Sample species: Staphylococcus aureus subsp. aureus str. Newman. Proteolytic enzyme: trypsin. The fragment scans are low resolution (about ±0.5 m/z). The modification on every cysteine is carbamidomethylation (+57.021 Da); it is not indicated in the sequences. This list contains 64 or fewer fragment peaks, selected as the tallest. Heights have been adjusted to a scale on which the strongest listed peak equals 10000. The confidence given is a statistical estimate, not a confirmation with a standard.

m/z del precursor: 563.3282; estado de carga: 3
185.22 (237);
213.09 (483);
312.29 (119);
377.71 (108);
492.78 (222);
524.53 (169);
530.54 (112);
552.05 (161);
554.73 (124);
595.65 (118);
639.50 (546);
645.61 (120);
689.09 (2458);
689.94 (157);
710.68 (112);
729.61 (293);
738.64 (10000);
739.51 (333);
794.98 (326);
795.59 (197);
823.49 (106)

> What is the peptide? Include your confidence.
{"VLVVDDEHSIVTLLK(+8.01)": "99%"}

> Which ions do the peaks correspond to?
| m/z | ion |
|---|---|
| 639.50 | y11++ |
| 689.09 | y12++ |
| 738.64 | y13++ |
| 492.78 | y13+++ |
| 794.98 | y14++ |
| 213.09 | b2 |
| 729.61 | y13-H2O++ |
| 185.22 | a2 |

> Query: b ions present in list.
b2.

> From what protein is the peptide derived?
Alkaline phosphatase synthesis transcriptional regulatory protein (phoP, A0A0H3KGZ9), residues 5 to 19.

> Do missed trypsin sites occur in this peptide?
Zero.

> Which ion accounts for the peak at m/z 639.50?
m/z 639.50 is due to y11++, that is, the last 11 residues (DDEHSIVTLLK), charge 2+.